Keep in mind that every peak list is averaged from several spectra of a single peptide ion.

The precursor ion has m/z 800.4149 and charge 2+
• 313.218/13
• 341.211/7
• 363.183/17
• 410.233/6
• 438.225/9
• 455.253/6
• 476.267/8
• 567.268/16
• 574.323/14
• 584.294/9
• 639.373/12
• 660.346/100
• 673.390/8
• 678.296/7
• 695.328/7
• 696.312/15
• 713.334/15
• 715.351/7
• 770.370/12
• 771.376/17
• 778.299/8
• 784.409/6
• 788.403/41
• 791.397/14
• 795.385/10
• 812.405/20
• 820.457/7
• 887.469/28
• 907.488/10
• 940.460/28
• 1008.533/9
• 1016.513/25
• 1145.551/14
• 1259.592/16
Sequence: GLGLNEEVQPSIESK - 99%
PTMs: none
Share of listed intensity explained: 83%
Cleavages seen: 9 of 14
Fragment annotation: 660.35 = y6+, 788.40 = y7+, 940.46 = b9+, 887.47 = y8+, 1016.51 = y9+, 812.41 = b8+, 771.38 = y7-NH3+, 363.18 = y3+, 567.27 = b6-NH3+, 1259.59 = y11+, 696.31 = b7-NH3+, 713.33 = b7+, 791.40 = precursor-H2O++, 1145.55 = y10+, 313.22 = a4+, 795.39 = b8-NH3+, 584.29 = b6+, 438.23 = b5-NH3+, 476.27 = y4+, 715.35 = y13++, 341.21 = b4+, 695.33 = b7-H2O+, 455.25 = b5+, 784.41 = a8+

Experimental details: Taxon: Zea mays. Method used for fragmentation: CID.